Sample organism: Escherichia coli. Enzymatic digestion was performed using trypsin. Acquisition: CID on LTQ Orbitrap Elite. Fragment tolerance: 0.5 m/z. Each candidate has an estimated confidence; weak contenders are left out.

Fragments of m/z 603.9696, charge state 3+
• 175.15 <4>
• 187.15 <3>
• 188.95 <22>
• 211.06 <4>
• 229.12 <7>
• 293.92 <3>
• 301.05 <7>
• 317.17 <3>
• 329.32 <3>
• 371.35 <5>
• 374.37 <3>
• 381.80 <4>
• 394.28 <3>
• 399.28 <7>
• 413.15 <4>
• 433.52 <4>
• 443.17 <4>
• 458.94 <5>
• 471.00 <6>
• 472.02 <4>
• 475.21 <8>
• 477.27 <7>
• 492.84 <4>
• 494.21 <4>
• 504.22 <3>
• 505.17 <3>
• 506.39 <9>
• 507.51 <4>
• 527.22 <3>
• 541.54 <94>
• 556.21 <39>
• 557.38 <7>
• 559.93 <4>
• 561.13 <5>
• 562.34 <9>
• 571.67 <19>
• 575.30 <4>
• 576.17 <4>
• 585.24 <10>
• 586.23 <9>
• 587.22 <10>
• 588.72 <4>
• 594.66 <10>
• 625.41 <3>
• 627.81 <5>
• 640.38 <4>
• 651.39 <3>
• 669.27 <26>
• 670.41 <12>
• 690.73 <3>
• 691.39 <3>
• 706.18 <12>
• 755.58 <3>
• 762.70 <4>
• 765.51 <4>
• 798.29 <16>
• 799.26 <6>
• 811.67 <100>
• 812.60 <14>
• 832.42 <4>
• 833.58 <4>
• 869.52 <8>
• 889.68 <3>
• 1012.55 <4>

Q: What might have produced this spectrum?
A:
#1 GMPLYEHIAELN[-17.0265]GTPGK | fairly high, 90%

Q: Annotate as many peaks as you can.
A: 188.95 (b2), 301.05 (y3), 399.28 (b4), 541.54 (y15(3+)), 556.21 (y6), 557.38 (y6 M+1), 562.34 (b5 or b10-H2O(2+)), 571.67 (b10(2+)), 585.24 (y16(3+)), 627.81 (b11(2+)), 669.27 (y7), 670.41 (y7 M+1), 691.39 (b6), 706.18 (y13(2+)), 798.29 (y8), 799.26 (y8 M+1), 811.67 (y15(2+)), 832.42 (b16(2+)), 1012.55 (b9)

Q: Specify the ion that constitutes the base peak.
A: m/z 811.67 is identified as y15(2+), representing the last 15 residues (PLYEHIAELNGTPGK), charge 2+.

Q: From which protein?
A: Enolase (eno, P0A6Q1), residues 127 to 143.